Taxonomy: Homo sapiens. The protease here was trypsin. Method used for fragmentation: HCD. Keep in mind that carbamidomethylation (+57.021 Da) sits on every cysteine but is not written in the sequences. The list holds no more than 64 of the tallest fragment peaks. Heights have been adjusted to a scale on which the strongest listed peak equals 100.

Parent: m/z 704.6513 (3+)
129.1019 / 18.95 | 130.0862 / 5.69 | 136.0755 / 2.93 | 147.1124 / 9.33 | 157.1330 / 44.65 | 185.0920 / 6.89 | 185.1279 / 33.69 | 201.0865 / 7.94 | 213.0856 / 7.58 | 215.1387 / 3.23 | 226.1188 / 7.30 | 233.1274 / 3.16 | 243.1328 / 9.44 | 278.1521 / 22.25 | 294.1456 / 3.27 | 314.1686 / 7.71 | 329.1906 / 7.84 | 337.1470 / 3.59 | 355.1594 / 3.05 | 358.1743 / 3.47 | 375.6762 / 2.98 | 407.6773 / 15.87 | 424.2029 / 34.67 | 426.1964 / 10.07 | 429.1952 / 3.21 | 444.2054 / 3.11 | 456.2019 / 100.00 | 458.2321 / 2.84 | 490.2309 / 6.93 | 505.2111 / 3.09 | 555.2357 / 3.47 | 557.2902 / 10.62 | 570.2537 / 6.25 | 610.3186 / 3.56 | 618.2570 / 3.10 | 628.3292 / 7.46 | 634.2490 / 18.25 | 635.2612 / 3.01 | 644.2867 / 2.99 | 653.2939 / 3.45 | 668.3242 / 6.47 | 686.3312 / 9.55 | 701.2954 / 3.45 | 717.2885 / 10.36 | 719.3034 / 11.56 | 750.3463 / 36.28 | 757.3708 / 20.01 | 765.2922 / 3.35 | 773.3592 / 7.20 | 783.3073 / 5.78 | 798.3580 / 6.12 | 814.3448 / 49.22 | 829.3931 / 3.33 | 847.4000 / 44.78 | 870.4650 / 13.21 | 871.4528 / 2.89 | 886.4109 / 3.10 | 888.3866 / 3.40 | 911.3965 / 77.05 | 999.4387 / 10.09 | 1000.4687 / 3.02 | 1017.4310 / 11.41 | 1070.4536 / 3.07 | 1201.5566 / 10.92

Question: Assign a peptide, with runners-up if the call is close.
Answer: LAEDKAELESDPPYM[Oxidation]EMK, probability 0.85; alternatively LAEDKAELESDPPYMEM[Oxidation]K, probability 0.10

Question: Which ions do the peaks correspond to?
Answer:
y1-H2O: 129.1019
y1-NH3: 130.0862
Y immonium: 136.0755
y1: 147.1124
a2: 157.1330
internal DP-CO: 185.0920
b2: 185.1279
internal AE: 201.0865
internal DP: 213.0856
internal EL-CO: 215.1387
internal EL: 243.1328
y2: 278.1521
b3: 314.1686
internal PPY: 358.1743
y6-CH4SO^2: 375.6762
y6^2: 407.6773
y7-CH4SO^2: 424.2029
b4: 429.1952
internal AEDK: 444.2054
y7^2: 456.2019
y4-CH4SO: 490.2309
internal PPYM[Oxidation]: 505.2111
b5: 557.2902
b6-H2O: 610.3186
b6: 628.3292
internal PPYM[Oxidation]E: 634.2490
y5-CH4SO: 653.2939
y5: 717.2885
y6-CH4SO: 750.3463
b7: 757.3708
internal PPYM[Oxidation]EM: 765.2922
y6: 814.3448
y7-CH4SO: 847.4000
y7: 911.3965
b11: 1201.5566

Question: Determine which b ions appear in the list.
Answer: b2, b3, b4, b5, b6, b7 and b11.